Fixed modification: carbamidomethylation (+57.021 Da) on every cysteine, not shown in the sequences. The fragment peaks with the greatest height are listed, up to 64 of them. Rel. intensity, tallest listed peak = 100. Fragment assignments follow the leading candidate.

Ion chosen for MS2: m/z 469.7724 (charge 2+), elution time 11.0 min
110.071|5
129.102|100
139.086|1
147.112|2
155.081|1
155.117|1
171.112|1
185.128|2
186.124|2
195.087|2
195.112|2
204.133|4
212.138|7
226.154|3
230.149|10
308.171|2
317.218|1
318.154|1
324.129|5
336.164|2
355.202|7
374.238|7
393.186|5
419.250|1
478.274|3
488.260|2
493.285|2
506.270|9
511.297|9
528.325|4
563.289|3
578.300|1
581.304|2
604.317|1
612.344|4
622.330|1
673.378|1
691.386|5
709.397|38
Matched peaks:
mz,ion
110.071,imm. H
129.102,y1-18
147.112,y1
186.124,y2-18
204.133,y2
212.138,b2-18
230.149,b2
308.171,internal HGI
317.218,y3
318.154,internal PTH-18
336.164,internal PTH
355.202,y7^2+
374.238,y4
393.186,internal PTHG
419.250,y8^2+
506.270,internal PTHGI
511.297,y5
563.289,internal PTHGIG
604.317,b6-18
612.344,y6
622.330,b6
691.386,y7-18
709.397,y7
Peptide call: TKPTHGIGK
Confidence: 99%
Modified residues: none
Elemental formula: C41H71N13O12
Monoisotopic mass: 937.5345 Da
Backbone bonds with an ion: 8 of 8
Source protein: Large ribosomal subunit protein mL48 (MRPL48, Q96GC5)
Residues: 50-58
Species: Homo sapiens

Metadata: Sample species: Homo sapiens. Sample conditions: run type: fraction series; strain: MHCC97H; material: cells; health: hepatocellular carcinoma; method: Q Exactive, data-dependent LC-MS/MS. The technique used to fragment the peptides was HCD.